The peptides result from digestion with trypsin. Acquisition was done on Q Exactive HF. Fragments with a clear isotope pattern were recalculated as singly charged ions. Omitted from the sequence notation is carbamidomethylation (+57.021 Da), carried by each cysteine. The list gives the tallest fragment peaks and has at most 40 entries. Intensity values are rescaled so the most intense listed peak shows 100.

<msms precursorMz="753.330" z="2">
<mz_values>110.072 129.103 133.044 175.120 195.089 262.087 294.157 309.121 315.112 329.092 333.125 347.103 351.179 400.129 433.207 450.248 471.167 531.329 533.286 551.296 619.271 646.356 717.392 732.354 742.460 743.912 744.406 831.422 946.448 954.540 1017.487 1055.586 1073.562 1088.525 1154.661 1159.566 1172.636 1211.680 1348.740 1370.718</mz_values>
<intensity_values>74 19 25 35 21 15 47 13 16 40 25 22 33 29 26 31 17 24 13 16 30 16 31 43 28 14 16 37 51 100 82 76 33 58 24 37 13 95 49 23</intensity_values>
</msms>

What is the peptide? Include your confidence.
EGCAAADVIADEER
Posterior probability: 99%

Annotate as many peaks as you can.
133.04 immonium C(cam)
175.12 y1
329.09 b3-H2O
347.10 b3
400.13 b4-H2O
433.21 y3
471.17 b5-H2O
619.27 y5
732.35 y6
831.42 y7
946.45 y8
1017.49 y9
1088.53 y10
1159.57 y11

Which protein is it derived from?
FAD-dependent oxidoreductase LodB (lodB, A0ABY3YV40), residues 140 to 153; number of other genes with the same peptide: 1.

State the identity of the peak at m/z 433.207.
m/z 433.207 is assigned as y3, that is, the last 3 residues (EER), charge 1+.

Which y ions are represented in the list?
y1, y3, y5, y6, y7, y8, y9, y10 and y11.